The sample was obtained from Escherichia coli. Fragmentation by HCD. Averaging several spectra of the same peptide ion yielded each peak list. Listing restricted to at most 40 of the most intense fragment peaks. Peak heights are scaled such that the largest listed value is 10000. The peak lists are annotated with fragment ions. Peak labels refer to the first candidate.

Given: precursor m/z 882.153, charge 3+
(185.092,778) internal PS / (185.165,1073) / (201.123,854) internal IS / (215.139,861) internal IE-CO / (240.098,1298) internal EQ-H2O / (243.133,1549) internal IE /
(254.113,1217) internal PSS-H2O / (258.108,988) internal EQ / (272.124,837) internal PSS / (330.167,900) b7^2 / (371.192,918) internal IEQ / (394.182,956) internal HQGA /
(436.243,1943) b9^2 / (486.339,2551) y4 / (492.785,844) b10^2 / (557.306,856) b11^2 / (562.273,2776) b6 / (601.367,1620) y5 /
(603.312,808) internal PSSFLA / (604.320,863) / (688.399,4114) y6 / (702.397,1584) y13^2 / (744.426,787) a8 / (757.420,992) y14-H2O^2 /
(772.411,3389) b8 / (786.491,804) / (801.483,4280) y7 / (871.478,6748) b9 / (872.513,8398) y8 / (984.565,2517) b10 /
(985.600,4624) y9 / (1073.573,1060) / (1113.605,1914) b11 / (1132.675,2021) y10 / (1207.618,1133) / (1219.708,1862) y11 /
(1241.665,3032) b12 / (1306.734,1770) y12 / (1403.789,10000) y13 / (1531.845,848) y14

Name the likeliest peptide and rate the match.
{"APHQGAPIVIEQPSSFLAISDLVVR": "99%"}